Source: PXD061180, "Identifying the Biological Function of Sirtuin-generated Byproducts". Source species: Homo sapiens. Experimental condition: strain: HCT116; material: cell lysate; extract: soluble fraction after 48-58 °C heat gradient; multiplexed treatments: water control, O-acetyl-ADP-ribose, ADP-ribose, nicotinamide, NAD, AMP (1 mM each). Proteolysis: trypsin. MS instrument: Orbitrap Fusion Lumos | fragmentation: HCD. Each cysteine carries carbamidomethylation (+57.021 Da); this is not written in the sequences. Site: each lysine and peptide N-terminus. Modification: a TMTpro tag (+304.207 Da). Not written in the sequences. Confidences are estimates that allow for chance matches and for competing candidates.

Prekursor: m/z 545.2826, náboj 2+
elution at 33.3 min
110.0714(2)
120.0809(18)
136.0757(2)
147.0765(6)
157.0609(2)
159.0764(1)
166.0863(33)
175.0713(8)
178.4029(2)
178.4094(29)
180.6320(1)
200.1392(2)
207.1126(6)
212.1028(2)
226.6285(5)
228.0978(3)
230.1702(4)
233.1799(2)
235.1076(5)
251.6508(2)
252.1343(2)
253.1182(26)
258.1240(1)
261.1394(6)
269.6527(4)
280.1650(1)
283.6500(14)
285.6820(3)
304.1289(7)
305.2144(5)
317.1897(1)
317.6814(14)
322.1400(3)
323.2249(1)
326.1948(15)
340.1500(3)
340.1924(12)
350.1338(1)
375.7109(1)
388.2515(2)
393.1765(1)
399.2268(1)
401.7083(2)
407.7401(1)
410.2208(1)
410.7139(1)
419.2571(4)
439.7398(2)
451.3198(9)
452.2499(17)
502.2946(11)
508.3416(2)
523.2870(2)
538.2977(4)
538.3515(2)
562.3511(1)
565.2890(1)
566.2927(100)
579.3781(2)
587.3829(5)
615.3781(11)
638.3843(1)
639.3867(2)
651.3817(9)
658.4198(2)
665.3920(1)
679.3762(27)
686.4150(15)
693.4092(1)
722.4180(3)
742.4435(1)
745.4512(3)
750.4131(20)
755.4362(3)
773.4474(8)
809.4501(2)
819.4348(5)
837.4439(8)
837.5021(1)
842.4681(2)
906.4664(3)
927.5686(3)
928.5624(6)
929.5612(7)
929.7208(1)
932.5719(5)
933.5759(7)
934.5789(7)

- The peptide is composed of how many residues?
  7 residues.

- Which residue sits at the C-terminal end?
  It is phenylalanine (F).

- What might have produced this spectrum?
  M[+15.9949]NLASSF (secure)

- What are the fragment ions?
  166.0863 → y1
253.1182 → y2
340.1500 → y3
452.2499 → b1
566.2927 → b2
679.3762 → b3
750.4131 → b4
837.4439 → b5
235.1076 → y2-H2O
322.1400 → y3-H2O
393.1765 → y4-H2O
502.2946 → b2-CH4SO
615.3781 → b3-CH4SO
686.4150 → b4-CH4SO
773.4474 → b5-CH4SO
819.4348 → b5-H2O
906.4664 → b6-H2O
538.2977 → a2
651.3817 → a3
722.4180 → a4
809.4501 → a5
147.0765 → internal-SS-CO
157.0609 → internal-SS-H2O
159.0764 → internal-AS
175.0713 → internal-SS
120.0809 → immonium F
305.2144 → cleaved tag

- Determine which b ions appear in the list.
  b1, b2, b3, b4 and b5.

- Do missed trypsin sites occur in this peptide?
  It has none.

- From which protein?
  26S proteasome non-ATPase regulatory subunit 2 (PSMD2, Q13200), residues 370 to 376.